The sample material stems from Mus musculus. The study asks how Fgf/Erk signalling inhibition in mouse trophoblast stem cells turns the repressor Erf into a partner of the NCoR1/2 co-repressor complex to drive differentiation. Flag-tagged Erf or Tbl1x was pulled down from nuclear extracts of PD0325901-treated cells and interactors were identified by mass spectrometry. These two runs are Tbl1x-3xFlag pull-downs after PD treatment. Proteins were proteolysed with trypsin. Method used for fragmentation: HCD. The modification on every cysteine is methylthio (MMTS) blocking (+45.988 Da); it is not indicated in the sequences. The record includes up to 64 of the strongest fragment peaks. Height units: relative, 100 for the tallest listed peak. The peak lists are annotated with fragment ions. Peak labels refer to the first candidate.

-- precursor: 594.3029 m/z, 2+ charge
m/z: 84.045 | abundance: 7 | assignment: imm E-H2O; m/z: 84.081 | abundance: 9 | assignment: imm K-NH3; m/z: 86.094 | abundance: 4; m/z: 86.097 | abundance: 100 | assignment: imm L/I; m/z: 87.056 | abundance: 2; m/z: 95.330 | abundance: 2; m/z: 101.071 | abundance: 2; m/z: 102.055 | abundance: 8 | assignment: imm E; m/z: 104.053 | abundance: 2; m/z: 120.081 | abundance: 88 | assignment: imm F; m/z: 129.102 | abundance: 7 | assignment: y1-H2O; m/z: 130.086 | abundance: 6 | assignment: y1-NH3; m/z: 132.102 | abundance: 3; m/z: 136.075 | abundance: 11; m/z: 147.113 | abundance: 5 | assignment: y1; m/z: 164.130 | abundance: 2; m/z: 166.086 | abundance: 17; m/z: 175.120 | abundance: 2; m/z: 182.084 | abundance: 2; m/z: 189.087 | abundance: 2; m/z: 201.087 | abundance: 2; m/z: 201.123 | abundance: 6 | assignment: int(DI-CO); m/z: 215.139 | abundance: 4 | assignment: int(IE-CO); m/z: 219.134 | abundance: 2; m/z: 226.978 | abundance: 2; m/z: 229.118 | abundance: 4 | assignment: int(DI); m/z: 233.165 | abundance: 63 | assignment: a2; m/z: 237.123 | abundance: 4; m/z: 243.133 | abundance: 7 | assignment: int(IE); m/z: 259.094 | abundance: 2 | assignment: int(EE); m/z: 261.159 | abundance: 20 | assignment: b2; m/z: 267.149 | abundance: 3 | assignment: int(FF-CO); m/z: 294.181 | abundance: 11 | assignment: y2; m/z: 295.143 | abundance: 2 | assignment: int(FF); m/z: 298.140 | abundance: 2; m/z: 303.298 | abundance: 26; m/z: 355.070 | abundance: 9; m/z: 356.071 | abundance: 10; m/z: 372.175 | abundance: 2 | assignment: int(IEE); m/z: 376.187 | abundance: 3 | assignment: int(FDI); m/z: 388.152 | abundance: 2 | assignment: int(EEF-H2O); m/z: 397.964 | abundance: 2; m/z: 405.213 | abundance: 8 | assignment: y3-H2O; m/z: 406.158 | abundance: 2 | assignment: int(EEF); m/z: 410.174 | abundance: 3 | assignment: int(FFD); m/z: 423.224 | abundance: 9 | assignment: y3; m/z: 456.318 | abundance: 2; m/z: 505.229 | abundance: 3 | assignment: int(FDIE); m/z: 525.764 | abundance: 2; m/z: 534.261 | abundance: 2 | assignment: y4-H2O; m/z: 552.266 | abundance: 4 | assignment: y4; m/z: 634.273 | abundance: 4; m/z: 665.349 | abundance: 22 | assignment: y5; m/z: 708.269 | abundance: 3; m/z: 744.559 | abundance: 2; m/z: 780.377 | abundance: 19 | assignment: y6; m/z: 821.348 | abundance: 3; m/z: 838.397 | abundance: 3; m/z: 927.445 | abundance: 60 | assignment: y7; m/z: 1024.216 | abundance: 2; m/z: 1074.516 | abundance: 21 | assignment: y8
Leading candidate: IFFDIEEFK, 99%
Modifications: none
Elemental formula: C59H82N10O16
Theoretical neutral mass: 1186.5910 Da
Bonds covered: 8 of 8
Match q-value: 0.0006
Organism: Mus musculus